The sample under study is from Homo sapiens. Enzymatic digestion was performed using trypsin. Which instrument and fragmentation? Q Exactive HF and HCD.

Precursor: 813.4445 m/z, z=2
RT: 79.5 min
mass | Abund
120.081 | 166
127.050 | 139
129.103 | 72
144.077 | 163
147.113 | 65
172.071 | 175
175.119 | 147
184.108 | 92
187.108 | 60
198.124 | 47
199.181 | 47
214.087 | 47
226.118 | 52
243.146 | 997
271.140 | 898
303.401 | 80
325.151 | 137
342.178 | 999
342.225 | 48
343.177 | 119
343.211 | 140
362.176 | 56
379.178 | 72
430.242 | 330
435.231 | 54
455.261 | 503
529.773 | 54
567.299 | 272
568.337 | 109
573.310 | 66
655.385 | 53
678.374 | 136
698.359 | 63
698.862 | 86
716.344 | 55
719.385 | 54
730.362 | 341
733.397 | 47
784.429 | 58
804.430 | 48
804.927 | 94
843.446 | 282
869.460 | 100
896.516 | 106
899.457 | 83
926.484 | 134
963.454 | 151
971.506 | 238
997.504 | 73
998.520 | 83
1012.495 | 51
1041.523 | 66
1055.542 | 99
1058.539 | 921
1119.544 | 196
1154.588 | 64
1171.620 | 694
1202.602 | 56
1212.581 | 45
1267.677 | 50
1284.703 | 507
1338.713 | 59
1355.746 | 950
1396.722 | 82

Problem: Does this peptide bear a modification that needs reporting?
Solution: Yes, the peptide has carbamidomethylation on the N-terminus.

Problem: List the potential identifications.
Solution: [+57.0215]-NVALLSQLYHSPAR
Estimated probability: 0.90
Other contenders: none found

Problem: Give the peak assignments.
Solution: {"144.077": "a1", "172.071": "b1", "175.119": "y1", "243.146": "a2", "271.140": "b2", "325.151": "b3-17", "342.178": "b3", "343.211": "y3", "430.242": "y4", "455.261": "b4", "529.773": "y9^2", "567.299": "y5", "568.337": "b5", "678.374": "y12^2", "730.362": "y6", "804.430": "prec-18^2", "804.927": "prec-17^2", "843.446": "y7", "896.516": "b8", "971.506": "y8", "1058.539": "y9", "1154.588": "y10-17", "1171.620": "y10", "1267.677": "y11-17", "1284.703": "y11", "1338.713": "y12-17", "1355.746": "y12"}

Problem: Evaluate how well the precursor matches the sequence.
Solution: m/z (calc) = 813.4415; error = +3.6 ppm.

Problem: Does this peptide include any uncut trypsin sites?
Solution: Zero.